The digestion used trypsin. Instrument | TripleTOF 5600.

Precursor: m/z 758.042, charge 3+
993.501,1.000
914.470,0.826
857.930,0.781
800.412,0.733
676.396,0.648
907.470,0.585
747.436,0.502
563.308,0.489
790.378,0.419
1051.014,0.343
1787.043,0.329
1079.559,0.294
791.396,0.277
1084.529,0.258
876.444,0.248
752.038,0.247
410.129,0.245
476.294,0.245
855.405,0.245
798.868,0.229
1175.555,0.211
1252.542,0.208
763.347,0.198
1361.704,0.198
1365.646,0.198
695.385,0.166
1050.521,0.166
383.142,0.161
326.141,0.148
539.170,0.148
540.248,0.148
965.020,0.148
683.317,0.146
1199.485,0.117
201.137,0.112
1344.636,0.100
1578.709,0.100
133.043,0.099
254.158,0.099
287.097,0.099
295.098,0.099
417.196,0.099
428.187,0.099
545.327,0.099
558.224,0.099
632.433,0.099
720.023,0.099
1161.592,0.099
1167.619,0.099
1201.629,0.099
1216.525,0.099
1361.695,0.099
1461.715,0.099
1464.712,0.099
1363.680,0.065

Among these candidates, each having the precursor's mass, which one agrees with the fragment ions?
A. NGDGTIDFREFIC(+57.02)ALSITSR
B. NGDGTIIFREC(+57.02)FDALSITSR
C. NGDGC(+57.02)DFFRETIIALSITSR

NGDGTIDFREFIC(+57.02)ALSITSR, option A.

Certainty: 99%
Fragment matches: y5 = 563.308, y6 +L = 676.396, y7 +A = 747.436, y8 +C(+57.02) = 907.470, y10 +FI = 1167.619, y13++ +FRE = 800.412, y14++ +D = 857.930, y15++ +I = 914.470, y17++ +GT = 993.501, y18++ +D = 1051.014, y19+++ +G = 720.023, b3 +NGD = 287.097, b11 = 1252.542, b12 +I = 1365.646, b12++ = 683.317, b13++ +C(+57.02) = 763.347, b14++ +A = 798.868, b15++ +L = 855.405, b6-H2O = 540.248, b14-H2O = 1578.709, parent-H2O+++ = 752.038, immonium C(cam) = 133.043